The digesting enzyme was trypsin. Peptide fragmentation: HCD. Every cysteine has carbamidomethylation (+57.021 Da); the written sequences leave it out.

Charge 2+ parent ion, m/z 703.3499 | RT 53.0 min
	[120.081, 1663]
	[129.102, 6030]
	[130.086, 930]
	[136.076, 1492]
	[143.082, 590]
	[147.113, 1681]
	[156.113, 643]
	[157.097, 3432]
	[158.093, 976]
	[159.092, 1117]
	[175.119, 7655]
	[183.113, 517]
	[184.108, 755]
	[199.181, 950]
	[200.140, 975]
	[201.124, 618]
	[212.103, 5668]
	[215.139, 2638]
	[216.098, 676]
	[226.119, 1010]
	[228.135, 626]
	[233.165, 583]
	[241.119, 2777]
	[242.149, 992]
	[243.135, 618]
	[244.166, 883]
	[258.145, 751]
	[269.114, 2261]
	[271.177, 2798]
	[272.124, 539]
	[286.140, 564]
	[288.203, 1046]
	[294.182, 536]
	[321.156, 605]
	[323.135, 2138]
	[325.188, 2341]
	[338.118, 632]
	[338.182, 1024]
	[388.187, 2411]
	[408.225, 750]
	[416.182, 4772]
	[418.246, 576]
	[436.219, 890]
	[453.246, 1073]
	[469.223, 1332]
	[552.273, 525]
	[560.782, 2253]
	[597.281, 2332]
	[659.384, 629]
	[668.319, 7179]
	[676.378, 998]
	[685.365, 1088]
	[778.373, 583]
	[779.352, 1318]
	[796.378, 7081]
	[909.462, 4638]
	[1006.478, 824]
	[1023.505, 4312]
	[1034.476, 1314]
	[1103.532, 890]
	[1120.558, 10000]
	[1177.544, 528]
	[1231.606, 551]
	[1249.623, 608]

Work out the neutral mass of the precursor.
A neutral mass of 1404.685 Da follows from (m/z − 1.00728) × 2.

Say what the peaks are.
175.119 y1, 338.182 y2, 469.223 y3, 597.281 y4, 668.319 y5, 796.378 y6, 909.462 y7, 1023.505 y8, 1120.558 y9, 560.782 y9++, 157.097 b1, 286.140 b2, 158.093 y1-NH3, 321.156 y2-NH3, 779.352 y6-NH3, 1006.478 y8-NH3, 1103.532 y9-NH3, 552.273 y9-NH3++, 129.102 a1, 258.145 a2, 184.108 internal PN-CO, 200.140 internal NL-CO, 212.103 internal PN, 228.135 internal NL, 242.149 internal LQ, 325.188 internal PNL, 453.246 internal PNLQ, 136.076 immonium Y

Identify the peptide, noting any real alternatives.
(carb)-LEPNLQAQMYR - 0.99

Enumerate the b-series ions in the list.
b1 and b2.

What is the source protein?
AP-2 complex subunit alpha-2 (AP2A2, O94973), residues 907 to 917.

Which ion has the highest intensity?
It is y9 at m/z 1120.558: the last 9 residues (PNLQAQMYR), charge 1+.

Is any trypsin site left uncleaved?
There are none.